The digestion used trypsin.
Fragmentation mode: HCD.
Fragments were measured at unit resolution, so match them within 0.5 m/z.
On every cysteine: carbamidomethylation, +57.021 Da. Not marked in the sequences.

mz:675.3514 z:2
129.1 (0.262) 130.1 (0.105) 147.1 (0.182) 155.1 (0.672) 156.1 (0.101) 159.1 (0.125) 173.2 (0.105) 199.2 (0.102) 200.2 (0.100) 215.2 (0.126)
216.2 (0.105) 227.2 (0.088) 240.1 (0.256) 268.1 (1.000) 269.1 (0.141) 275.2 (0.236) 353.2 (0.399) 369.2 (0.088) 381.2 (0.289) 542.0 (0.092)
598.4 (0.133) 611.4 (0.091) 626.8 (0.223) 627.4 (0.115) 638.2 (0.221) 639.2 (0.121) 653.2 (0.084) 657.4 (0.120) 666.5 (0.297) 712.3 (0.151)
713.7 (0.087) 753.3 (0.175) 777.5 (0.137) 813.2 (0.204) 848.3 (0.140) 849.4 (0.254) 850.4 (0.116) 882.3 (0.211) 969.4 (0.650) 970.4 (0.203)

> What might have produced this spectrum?
PGIISEDFSEKK (prob. 99%)

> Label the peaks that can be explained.
y1-H2O (129.1); y1 (147.1); b2 (155.1); a3 (240.1); b3 (268.1); y2 (275.2); a4 (353.2); b4 (381.2); y9 2+ (542.0); y10 2+ (598.4); y11 2+ (626.8); y5 (638.2); y5 13C (639.2); p-H2O 2+ (666.5); b7 (712.3); y6 (753.3); y7 (882.3); y8 (969.4); y8 13C (970.4)